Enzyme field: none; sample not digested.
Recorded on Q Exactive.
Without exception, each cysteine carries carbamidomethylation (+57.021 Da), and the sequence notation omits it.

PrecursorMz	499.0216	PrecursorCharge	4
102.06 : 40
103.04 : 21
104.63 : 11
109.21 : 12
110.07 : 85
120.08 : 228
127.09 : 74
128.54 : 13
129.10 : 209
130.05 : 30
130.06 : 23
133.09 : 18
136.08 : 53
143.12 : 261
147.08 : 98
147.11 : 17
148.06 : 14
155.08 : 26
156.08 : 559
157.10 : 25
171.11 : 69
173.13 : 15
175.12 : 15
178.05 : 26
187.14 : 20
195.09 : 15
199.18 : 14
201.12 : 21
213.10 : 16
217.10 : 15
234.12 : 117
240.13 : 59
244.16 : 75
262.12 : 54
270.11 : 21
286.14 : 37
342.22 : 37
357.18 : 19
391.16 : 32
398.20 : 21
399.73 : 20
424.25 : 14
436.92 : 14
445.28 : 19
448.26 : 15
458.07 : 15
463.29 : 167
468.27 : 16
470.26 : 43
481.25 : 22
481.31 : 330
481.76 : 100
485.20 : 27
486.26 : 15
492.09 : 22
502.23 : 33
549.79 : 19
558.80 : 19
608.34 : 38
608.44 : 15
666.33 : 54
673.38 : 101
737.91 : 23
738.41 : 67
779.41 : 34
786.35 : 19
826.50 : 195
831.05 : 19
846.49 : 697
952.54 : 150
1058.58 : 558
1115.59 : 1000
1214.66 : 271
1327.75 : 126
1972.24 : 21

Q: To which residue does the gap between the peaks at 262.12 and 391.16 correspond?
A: The residue matching the gap of 129.04 is glutamate (E), residue mass 129.04.

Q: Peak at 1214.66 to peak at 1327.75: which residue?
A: Observed 113.09, residue mass 113.08, matched to leucine or isoleucine (L/I).

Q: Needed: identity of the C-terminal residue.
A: Tyrosine, Y.

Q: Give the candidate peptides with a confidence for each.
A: NFEKFLVGPDGVPVRRY 99%

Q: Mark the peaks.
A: imm(E) (102.06), imm(F) (120.08), internal GP-CO (127.09), internal VG-CO (129.10), imm(Y) (136.08), internal GP (155.08), internal VG (157.10), a2 (234.12), b2 (262.12), internal GPD (270.11), b3 (391.16), b4-NH3 (502.23), y10-NH3++ (549.79), b5 (666.33), y5-NH3 (673.38), y13++ (737.91), b6 (779.41), y7 (846.49), y9 (1058.58), y10 (1115.59), y11 (1214.66), y12 (1327.75)

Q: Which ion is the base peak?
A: m/z 1115.59 is identified as y10, representing the last 10 residues (GPDGVPVRRY), charge 1+.

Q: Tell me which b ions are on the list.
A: b2, b3, b5 and b6.

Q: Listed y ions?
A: y7, y9, y10, y11, y12 and y13.